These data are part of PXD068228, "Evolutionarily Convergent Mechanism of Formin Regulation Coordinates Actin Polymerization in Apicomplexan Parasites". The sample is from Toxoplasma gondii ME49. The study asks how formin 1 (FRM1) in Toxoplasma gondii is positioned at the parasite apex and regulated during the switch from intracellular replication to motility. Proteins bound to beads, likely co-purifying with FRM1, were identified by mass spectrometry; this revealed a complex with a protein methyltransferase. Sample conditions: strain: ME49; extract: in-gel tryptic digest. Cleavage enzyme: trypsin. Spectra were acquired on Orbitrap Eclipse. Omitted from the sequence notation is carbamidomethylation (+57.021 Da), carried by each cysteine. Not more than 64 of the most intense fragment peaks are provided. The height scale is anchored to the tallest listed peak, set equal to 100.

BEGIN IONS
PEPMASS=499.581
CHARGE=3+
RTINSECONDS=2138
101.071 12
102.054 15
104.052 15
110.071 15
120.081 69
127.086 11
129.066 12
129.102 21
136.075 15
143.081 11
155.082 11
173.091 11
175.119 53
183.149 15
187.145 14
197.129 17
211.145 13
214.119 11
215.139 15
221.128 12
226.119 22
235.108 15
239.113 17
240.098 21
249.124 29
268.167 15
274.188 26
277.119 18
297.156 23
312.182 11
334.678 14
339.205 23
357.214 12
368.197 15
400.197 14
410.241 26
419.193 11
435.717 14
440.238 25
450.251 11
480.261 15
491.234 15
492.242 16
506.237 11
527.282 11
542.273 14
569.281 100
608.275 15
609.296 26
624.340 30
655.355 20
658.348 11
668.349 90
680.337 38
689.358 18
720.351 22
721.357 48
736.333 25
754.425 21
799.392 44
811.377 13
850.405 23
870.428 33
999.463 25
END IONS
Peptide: QQQLEAMVEQHR (confidence 0.99)
PTMs: none
Formula: C61H101N21O21S
Matched intensity: 44%
Bonds covered: 8 of 11
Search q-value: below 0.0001
Protein: Uncharacterized protein (TGME49_237180, S8ET73)
Organism: Toxoplasma gondii
Precursor neutral mass: 1495.721 Da
Fragment annotation:
a1 101.071
imm(E) 102.054
imm(M) 104.052
imm(H) 110.071
y1 175.119
b2-H2O 239.113
b2-NH3 240.098
y2 312.182
y5^2 334.678
y6^2 400.197
y7^2 435.717
y3 440.238
b4-H2O 480.261
y8-H2O^2 491.234
y4 569.281
b5-H2O 609.296
y5 668.349
b6-H2O 680.337
y6 799.392
b7-H2O 811.377
y7 870.428
y8 999.463